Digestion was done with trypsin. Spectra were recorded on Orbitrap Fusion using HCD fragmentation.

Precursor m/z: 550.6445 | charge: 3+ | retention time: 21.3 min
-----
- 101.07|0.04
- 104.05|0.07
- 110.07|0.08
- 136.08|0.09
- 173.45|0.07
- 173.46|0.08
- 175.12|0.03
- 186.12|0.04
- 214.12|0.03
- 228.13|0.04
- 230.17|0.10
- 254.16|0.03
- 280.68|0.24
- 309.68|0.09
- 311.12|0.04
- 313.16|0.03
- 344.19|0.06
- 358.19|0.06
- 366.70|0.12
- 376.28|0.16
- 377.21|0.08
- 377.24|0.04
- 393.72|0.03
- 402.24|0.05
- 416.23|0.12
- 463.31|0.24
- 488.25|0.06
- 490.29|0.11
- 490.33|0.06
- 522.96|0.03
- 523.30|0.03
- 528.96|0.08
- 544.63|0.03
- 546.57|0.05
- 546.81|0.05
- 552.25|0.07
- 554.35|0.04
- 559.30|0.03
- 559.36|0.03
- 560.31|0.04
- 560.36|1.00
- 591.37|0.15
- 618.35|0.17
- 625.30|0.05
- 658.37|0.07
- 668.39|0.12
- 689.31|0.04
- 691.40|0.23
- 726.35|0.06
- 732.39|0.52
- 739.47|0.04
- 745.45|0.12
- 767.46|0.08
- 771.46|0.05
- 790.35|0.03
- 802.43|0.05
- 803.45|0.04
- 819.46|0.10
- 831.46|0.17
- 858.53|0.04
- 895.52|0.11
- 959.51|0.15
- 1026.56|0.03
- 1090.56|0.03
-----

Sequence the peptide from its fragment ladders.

The precursor at m/z 550.6445 with charge 3+ has a neutral mass of 1648.912 Da.

y ions in order from the C-terminus, measured from water plus a proton (19.018):
y1 376.28: +357.26 = K(+229.16)
y2 463.31: +87.03 = S
y3 560.36: +97.05 = P
y4 691.40: +131.04 = M
y5 819.46: +128.06 = Q
Remainder from the last y ion to MH+: 830.46 = residues not identified by this step

The b ladder begins at 1.007 (a proton) and is read from the N-terminus:
b1 377.21: +376.20 = M(+15.99) with the terminal +229.16
b2 490.29: +113.08 = L/I
b3 618.35: +128.06 = Q
b4 732.39: +114.04 = N
b5 831.46: +99.07 = V
b7 1090.56: +259.10 = tentatively C(+57.02) + V, or M + Q, order unknown
Interval from the last b ion to the full peptide (MH+ less H2O): 541.35 = residues not identified by this step

Answer: the peptide is [+229.1629]-M[+15.9949]LQNVQMPSK[+229.1629], with calculated mass 1648.905 Da. Caveat: nothing in these steps tells L from I.

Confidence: 99%
Assignments: 101.07 imm Q, 104.05 imm M, 186.12 internal-NV-CO, 214.12 internal-NV, 228.13 internal-VQ, 230.17 cleaved tag, 280.68 y3^2, 376.28 y1, 377.21 b1, 463.31 y2, 490.29 b2, 554.35 b3-CH4SO, 560.36 y3, 618.35 b3, 668.39 b4-CH4SO, 691.40 y4, 732.39 b4, 767.46 b5-CH4SO, 802.43 y5-NH3, 819.46 y5, 831.46 b5, 895.52 b6-CH4SO, 1026.56 b7-CH4SO, 1090.56 b7
Another precursor seems to contribute: [+229.1629]-FLTPGLTHTM[+15.9949]ER [z=3] - 175.12 y1, 490.33 b2, 552.25 y4, 591.37 b3, 689.31 y5, 745.45 b5, 790.35 y6, 858.53 b6